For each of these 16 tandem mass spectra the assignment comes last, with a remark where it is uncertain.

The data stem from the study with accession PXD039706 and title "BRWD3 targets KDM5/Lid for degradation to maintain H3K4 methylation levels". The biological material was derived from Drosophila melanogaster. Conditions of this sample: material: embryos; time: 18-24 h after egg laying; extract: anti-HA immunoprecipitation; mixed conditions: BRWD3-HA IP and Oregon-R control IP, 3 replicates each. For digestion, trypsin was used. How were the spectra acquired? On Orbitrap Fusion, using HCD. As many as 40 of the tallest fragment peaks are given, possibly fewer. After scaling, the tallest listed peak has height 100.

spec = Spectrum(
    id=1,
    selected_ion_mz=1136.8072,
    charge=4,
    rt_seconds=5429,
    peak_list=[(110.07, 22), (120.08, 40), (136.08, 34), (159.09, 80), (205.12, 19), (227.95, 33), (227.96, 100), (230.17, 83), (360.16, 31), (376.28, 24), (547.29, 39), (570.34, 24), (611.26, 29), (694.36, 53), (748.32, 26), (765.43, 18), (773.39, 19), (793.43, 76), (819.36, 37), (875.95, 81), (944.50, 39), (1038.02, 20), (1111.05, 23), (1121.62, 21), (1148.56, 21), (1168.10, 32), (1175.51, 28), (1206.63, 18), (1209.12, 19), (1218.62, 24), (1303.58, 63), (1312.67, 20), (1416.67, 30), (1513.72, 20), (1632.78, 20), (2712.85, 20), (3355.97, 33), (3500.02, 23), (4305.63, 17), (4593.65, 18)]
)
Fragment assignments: y4 at 611.26, y5 +H at 748.32, y6 +A at 819.36, y11 at 1303.58, y12 +I at 1416.67, b3 +[TMT6plex]-STE at 547.29, b4 +F at 694.36, b5 +V at 793.43, b12(2+) at 875.95, b16(2+) at 1111.05, b18-H2O(2+) at 1209.12, a5 at 765.43, internal PFD at 360.16, immonium H at 110.07, immonium F at 120.08, intact tag at 230.17
Shortlist:
#1 [TMT6plex]-STEFVPDDDTGK[TMT6plex]PPEFITSPFDM[Oxidation]VIGENALAHFEC[Carbamidomethyl]R via the M+1 peak	leaning, 75%
#2 [TMT6plex]-STEFVPDDDTGK[TMT6plex]PPEFITSP[Oxidation]FDMVIGENALAHFEC[Carbamidomethyl]R via the M+1 peak	doubtful, 15%
#3 other	doubtful, 10%
The peaks do not settle the modification site.

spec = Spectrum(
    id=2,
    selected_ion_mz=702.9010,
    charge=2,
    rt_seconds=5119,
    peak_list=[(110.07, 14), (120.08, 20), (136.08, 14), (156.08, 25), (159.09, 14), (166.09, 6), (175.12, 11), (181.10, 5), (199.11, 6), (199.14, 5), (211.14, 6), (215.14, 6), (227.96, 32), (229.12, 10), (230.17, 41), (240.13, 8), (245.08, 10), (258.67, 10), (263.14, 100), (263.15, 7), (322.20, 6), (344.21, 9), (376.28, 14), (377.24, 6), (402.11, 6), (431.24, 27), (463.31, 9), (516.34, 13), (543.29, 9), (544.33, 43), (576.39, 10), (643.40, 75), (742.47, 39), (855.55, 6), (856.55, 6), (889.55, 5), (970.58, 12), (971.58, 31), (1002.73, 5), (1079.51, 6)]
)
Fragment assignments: y1 +F at 166.09, y2 +P at 263.14, b1 +[TMT6plex]-N at 344.21, b2 +S at 431.24, b3 +I at 544.33, b4 +V at 643.40, b5 +V at 742.47, b6 +I at 855.55, b7 +D at 970.58, a3 at 516.34, internal TP-H2O at 181.10, internal TP at 199.11, internal VV at 199.14, internal ID at 229.12, immonium F at 120.08, intact tag at 230.17, b6 iso1 at 856.55
Shortlist:
#1 [TMT6plex]-NSIVVIDATPF	confident, 99%

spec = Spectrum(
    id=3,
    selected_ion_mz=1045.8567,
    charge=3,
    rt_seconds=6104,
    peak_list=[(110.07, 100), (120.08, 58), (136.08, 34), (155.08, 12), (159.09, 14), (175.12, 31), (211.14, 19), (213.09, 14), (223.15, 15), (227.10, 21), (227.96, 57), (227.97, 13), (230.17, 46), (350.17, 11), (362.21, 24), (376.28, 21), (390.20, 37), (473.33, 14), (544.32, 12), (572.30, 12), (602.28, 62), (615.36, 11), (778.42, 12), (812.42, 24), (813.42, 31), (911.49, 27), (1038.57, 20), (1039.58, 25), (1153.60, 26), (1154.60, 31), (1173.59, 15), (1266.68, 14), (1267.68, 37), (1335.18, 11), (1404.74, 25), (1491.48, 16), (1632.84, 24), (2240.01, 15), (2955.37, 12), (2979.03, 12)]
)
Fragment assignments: y1 +R at 175.12, y5 at 544.32, y6 +A at 615.36, y7 +Y at 778.42, y9 +FI at 1038.57, y10 +D at 1153.60, y11 +L at 1266.68, b1 +[TMT6plex]-C[Carbamidomethyl] at 390.20, b3 +PD at 602.28, b5 +PL at 812.42, b6 +V at 911.49, b8 +FD at 1173.59, a1 at 362.21, internal PL at 211.14, internal PD at 213.09, immonium H at 110.07, immonium F at 120.08, immonium Y at 136.08, intact tag at 230.17, b5 iso1 at 813.42, y9 iso1 at 1039.58, y10 iso1 at 1154.60, y11 iso1 at 1267.68
Shortlist:
#1 [TMT6plex]-C[Carbamidomethyl]PDPLVFDVNDPMHLDFIYAAANLR via the M+3 peak	fairly confident, 95%

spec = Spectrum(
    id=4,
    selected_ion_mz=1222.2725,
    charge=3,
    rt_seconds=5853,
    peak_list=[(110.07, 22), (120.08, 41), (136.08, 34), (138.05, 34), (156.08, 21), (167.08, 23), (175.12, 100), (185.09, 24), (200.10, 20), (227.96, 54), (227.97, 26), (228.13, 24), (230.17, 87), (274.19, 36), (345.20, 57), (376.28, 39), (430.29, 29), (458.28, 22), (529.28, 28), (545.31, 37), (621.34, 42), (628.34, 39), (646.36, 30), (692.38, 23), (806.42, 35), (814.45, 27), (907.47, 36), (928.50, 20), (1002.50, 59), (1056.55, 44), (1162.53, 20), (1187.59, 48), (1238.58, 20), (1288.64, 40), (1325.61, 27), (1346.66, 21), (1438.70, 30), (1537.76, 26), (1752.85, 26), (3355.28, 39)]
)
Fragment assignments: y1 +R at 175.12, y2 +V at 274.19, y9 at 1002.50, y10 +C[Carbamidomethyl] at 1162.53, y12 +AL at 1346.66, b2 +[TMT6plex]-LS at 430.29, b3 +D at 545.31, b4 +T at 646.36, b6 +PA at 814.45, b7 +N at 928.50, b8 +Q at 1056.55, b9 +M at 1187.59, b10 +T at 1288.64, internal PS-H2O at 167.08, internal PS at 185.09, internal AQ at 200.10, immonium F at 120.08, intact tag at 230.17
Shortlist:
#1 [TMT6plex]-LSDTPANQMTPSIFAQATVDALC[Carbamidomethyl]PC[Carbamidomethyl]GVSVEVR via the M+1 peak	fairly confident, 90%

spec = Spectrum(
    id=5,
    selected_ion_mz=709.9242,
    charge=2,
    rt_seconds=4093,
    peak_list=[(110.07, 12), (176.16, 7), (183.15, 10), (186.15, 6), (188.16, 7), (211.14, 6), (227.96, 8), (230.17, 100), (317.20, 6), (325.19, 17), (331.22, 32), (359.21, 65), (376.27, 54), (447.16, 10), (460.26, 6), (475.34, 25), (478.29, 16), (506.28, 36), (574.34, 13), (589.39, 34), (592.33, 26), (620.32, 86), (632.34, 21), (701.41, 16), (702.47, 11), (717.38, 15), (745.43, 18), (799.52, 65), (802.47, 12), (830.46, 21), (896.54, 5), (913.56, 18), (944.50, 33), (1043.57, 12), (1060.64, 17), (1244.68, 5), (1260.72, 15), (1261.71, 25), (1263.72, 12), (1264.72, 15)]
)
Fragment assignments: y1 +K[TMT6plex] at 376.27, y2 +V at 475.34, y3 +N at 589.39, y4 +L at 702.47, y5 +P at 799.52, y6 +N at 913.56, y7 +F at 1060.64, b1 +[TMT6plex]-E at 359.21, b2 +F at 506.28, b3 +N at 620.32, b4 +P at 717.38, b5 +L at 830.46, b6 +N at 944.50, b7 +V at 1043.57, y6-NH3 at 896.54, a1 at 331.22, a2 at 478.29, a3 at 592.33, a5 at 802.47, precursor-NH3(2+) at 701.41, internal PL-CO at 183.15, internal PL at 211.14, internal NPL at 325.19, intact tag at 230.17
Shortlist:
#1 [TMT6plex]-EFNPLNVK[TMT6plex]	confident, 99%

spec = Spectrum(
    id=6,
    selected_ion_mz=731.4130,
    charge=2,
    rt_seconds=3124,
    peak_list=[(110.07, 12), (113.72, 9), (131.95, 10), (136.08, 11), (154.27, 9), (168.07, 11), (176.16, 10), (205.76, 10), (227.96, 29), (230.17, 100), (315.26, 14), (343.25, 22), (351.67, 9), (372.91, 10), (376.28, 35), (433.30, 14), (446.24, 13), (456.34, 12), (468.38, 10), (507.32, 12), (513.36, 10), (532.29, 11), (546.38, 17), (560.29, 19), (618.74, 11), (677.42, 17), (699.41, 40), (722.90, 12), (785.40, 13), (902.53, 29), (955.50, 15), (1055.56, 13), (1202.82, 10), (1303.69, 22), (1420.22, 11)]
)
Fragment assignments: y1 +K[TMT6plex] at 376.28, y2 +M at 507.32, y4 +GL at 677.42, y6 +PQ at 902.53, b2 +[TMT6plex]-SQ[Deamidated] at 446.24, b3 +N at 560.29, b5 +PQ at 785.40, b7 +GL at 955.50, a3 at 532.29, precursor-NH3(2+) at 722.90, intact tag at 230.17
Shortlist:
#1 [TMT6plex]-SQ[Deamidated]NPQGLMK[TMT6plex]	fairly confident, 95%

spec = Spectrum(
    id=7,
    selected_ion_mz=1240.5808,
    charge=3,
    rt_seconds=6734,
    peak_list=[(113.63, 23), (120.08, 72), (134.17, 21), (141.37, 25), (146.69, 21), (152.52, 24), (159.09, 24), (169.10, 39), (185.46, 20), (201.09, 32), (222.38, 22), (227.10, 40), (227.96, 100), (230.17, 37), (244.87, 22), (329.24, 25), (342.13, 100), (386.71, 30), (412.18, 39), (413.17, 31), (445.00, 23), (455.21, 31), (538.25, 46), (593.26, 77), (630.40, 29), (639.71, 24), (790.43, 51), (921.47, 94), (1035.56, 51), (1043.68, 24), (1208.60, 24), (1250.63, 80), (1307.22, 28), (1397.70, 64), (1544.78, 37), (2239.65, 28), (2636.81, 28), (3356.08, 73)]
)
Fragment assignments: y5 at 593.26, b1 +[TMT6plex]-V at 329.24, b4 +SLT at 630.40, b5 +C[Carbamidomethyl] at 790.43, b6 +M at 921.47, b9 +ITD at 1250.63, b10 +F at 1397.70, b11 +F at 1544.78, internal PED at 342.13, internal PAEN at 412.18, internal PEDI at 455.21, immonium F at 120.08, immonium W at 159.09, intact tag at 230.17
Shortlist:
#1 [TMT6plex]-VSLTC[Carbamidomethyl]MITDFFPEDITVEWQWNGQPAENY	fairly confident, 90%

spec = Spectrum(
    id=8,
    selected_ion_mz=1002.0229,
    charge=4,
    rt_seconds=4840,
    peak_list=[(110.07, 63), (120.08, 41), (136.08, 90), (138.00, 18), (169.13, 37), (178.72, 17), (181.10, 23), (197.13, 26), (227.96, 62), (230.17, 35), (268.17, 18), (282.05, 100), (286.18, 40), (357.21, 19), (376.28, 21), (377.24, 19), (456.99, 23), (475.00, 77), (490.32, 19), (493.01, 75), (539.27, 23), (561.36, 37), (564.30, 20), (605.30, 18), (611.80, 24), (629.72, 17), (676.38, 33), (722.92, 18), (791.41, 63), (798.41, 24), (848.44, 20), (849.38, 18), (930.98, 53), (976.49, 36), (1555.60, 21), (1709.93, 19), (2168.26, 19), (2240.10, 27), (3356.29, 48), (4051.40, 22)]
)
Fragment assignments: y3 +PVA at 286.18, y4 +A at 357.21, b1 +[TMT6plex]-F at 377.24, b2 +I at 490.32, b3 +A at 561.36, b4 +D at 676.38, b5 +D at 791.41, b6 +G at 848.44, b7 +Q at 976.49, y3-H2O at 268.17, internal PEGAHL at 605.30, immonium H at 110.07, immonium F at 120.08, immonium Y at 136.08, intact tag at 230.17
Shortlist:
#1 [TMT6plex]-FIADDGQTYQVNYIADK[TMT6plex]NGFQPEGAHLPVAPVA via the M+1 peak	leaning, 80%
#2 [TMT6plex]-FIADDGQTYQVNYIADK[TMT6plex]N[Deamidated]GFQPEGAHLPVAPVA	doubtful, 5%
#3 other	doubtful, 15%
The extra dalton could be deamidation or an isotope peak.

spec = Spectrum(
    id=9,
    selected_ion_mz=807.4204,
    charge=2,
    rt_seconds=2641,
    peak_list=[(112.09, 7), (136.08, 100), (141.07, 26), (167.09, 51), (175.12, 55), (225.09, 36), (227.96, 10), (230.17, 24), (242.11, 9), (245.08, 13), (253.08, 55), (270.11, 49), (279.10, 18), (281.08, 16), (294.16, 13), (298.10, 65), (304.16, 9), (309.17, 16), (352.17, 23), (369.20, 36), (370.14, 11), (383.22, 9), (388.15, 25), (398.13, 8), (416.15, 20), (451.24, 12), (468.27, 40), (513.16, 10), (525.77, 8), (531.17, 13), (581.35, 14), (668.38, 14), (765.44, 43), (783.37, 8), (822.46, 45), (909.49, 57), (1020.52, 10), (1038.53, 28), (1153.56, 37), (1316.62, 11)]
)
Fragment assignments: y1 +R at 175.12, y2 +E at 304.16, b7-H2O(2+) at 525.77, immonium R-NH3 at 112.09, intact tag at 230.17
Shortlist:
#1 [TMT6plex]-H[Carbamidomethyl]EATITELEER	doubtful, 30%
#2 other	leaning, 70%

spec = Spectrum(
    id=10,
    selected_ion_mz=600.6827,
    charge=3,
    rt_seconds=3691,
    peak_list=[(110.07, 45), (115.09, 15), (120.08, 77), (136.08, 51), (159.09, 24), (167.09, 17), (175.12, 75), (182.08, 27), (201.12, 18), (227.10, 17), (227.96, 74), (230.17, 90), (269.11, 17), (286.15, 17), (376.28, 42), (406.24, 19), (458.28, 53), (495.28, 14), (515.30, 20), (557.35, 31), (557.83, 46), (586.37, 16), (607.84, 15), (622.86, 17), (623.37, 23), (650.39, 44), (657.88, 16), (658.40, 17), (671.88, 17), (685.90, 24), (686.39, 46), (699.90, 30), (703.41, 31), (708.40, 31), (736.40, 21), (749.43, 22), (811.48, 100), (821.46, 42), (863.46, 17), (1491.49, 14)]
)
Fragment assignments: y1 +R at 175.12, y5 at 586.37, y7 +PQ at 811.48, y7(2+) at 406.24, y9(2+) +FR at 557.83, y11(2+) +VE at 671.88, y12(2+) +E at 736.40, b2 +[TMT6plex]-VE at 458.28, b3 +V at 557.35, b4 +E at 686.39, b6(2+) +FR at 495.28, b8(2+) +PQ at 607.84, b10(2+) +IA at 699.90, b11(2+) +V at 749.43, y2-NH3 at 286.15, a4 at 658.40, immonium F at 120.08, intact tag at 230.17
Shortlist:
#1 [TMT6plex]-VEVEFRPQIAVQR	confident, 99%

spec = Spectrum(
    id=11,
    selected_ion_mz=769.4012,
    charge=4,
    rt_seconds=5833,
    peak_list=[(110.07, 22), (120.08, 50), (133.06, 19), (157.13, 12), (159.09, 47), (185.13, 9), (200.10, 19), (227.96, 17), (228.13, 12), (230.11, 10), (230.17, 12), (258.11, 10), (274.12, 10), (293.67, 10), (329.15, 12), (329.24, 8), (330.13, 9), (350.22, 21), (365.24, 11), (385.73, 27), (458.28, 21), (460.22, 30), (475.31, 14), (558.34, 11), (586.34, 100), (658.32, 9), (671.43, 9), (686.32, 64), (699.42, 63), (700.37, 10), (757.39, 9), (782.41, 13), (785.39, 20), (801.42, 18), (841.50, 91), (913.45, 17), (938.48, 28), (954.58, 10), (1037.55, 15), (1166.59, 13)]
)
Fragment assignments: b1 +[TMT6plex]-V at 329.24, b2 +E at 458.28, b3 +Q at 586.34, b4 +I at 699.42, b6 +AA at 841.50, b7 +I at 954.58, a3 at 558.34, a4 at 671.43, internal AQE at 329.15, immonium H at 110.07, intact tag at 230.17
Shortlist:
#1 [TMT6plex]-VEQIAAIAQELNTLEYHDC[Carbamidomethyl]VSVNAR via the M+2 peak	fairly confident, 85%
#2 other	doubtful, 15%

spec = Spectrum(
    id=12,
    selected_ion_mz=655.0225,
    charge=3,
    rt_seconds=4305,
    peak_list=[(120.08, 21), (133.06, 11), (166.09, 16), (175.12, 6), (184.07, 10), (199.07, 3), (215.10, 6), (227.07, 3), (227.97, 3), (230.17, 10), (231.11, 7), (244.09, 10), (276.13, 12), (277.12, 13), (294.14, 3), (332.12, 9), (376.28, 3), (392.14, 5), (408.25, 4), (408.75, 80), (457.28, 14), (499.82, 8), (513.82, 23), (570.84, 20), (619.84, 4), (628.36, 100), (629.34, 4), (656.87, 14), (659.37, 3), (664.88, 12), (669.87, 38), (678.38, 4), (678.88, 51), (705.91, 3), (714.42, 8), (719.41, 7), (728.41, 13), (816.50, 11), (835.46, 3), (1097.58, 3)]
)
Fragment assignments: y1 +F at 166.09, y2 +Q at 294.14, b3 +[TMT6plex]-NK[TMT6plex]D at 816.50, b3(2+) at 408.75, b4(2+) +P at 457.28, b5(2+) +L at 513.82, b6(2+) +N at 570.84, b7(2+) +D at 628.36, b8(2+) +T at 678.88, b9(2+) +V at 728.41, b11(2+) +VD at 835.46, y2-H2O at 276.13, y2-NH3 at 277.12, y3-NH3 at 392.14, b7-NH3(2+) at 619.84, b8-H2O(2+) at 669.87, b9-H2O(2+) at 719.41, internal VD at 215.10, internal DQ at 244.09, immonium F at 120.08, intact tag at 230.17
Shortlist:
#1 [TMT6plex]-NK[TMT6plex]DPLNDTVVDQF	confident, 99%

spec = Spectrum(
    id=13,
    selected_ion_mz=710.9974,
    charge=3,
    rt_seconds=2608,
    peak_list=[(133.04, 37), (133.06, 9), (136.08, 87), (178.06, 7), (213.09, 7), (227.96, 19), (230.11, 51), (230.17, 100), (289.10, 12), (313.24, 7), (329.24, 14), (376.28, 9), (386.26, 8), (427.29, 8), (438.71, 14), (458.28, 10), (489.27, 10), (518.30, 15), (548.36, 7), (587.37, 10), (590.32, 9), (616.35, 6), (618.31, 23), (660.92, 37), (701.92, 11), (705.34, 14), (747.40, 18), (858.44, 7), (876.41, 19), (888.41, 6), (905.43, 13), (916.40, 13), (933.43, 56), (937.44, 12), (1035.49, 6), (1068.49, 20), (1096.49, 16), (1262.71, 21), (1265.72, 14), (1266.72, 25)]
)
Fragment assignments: y1 +N at 133.06, y2 +P at 230.11, y3 +K[TMT6plex] at 587.37, y4 +C[Carbamidomethyl] at 747.40, y6 +C[Carbamidomethyl]Q at 1035.49, b1 +[TMT6plex]-V at 329.24, b2 +C[Carbamidomethyl] at 489.27, b3 +E at 618.31, b4 +S at 705.34, b6 +NG at 876.41, b7 +G at 933.43, b8 +Y at 1096.49, y2-NH3 at 213.09, y5-NH3 at 858.44, b7-NH3 at 916.40, a3 at 590.32, a7 at 905.43, a8 at 1068.49, internal C[Carbamidomethyl]Q at 289.10, internal C[Carbamidomethyl]K[TMT6plex] at 518.30, immonium C(cam) at 133.04, immonium Y at 136.08, intact tag at 230.17
Shortlist:
#1 [TMT6plex]-VC[Carbamidomethyl]ESNGGYC[Carbamidomethyl]QC[Carbamidomethyl]K[TMT6plex]PN	confident, 99%

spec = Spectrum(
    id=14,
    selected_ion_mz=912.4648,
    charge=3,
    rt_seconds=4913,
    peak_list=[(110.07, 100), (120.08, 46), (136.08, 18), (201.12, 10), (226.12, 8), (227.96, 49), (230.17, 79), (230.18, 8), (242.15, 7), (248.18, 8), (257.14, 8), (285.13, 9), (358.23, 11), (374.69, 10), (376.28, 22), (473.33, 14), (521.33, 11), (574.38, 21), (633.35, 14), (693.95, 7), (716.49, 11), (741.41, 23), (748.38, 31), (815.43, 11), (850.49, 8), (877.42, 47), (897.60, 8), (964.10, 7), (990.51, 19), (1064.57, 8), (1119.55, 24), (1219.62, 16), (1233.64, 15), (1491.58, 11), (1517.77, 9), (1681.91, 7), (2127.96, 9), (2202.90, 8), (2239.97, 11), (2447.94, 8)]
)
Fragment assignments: y5 at 850.49, y8 +GYY at 1233.64, y10 +FH at 1517.77, b1 +[TMT6plex]-Q at 358.23, b4 +FGA at 633.35, b5 +D at 748.38, b6 +E at 877.42, b7 +I at 990.51, b8 +E at 1119.55, internal FH-CO at 257.14, internal FH at 285.13, internal YK[TMT6plex] at 521.33, internal GYYK[TMT6plex] at 741.41, immonium H at 110.07, immonium F at 120.08, immonium Y at 136.08, intact tag at 230.17
Shortlist:
#1 [TMT6plex]-QFGADEIEVFHGYYK[TMT6plex]PTEF	confident, 99%

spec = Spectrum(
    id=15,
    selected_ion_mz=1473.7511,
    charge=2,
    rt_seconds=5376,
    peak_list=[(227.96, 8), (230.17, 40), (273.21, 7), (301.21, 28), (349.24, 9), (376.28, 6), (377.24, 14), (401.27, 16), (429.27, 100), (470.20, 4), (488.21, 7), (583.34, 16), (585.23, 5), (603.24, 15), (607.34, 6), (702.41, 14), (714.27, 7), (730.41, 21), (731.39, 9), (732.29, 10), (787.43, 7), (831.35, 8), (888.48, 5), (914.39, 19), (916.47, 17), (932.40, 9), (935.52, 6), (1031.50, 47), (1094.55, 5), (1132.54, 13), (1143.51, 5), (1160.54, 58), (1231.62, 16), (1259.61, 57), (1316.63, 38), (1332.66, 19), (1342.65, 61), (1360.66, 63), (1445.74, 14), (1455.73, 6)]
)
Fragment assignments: y1 +K[TMT6plex] at 376.28, y3 +C[Carbamidomethyl]A at 607.34, y6 +SQL at 935.52, b1 +[TMT6plex]-F at 377.24, b5 at 731.39, y4-H2O at 702.41, a1 at 349.24, intact tag at 230.17
Shortlist:
#1 [TMT6plex]-FPAADTFNSPETNQFLSQLC[Carbamidomethyl]AK[TMT6plex] via the M+2 peak	tentative, 50%
#2 [TMT6plex]-FPAADTFN[Deamidated]SPETNQFLSQLC[Carbamidomethyl]AK[TMT6plex] via the M+1 peak	doubtful, 5%
#3 other	tentative, 45%
The extra dalton could be deamidation or an isotope peak.

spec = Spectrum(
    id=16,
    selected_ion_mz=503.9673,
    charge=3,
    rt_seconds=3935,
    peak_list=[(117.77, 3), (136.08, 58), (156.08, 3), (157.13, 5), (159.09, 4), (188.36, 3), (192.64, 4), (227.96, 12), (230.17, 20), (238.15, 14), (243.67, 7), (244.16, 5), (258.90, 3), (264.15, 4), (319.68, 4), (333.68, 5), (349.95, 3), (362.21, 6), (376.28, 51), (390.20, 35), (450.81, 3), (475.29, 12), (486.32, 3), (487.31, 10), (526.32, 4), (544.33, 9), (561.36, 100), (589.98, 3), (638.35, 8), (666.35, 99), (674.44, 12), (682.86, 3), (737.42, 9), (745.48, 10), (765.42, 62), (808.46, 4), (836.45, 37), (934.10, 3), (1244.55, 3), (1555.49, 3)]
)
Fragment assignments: y1 +K[TMT6plex] at 376.28, y3 +GQ at 561.36, y4 +I at 674.44, y5 +A at 745.48, b1 +[TMT6plex]-C[Carbamidomethyl] at 390.20, b3 +IY at 666.35, b4 +V at 765.42, b5 +A at 836.45, y2-H2O at 486.32, y2-NH3 at 487.31, y2-NH3(2+) at 244.16, y3-NH3 at 544.33, a1 at 362.21, a2 at 475.29, a3 at 638.35, a4 at 737.42, a5 at 808.46, immonium Y at 136.08, intact tag at 230.17
Shortlist:
#1 [TMT6plex]-C[Carbamidomethyl]IYVAIGQK[TMT6plex]	confident, 99%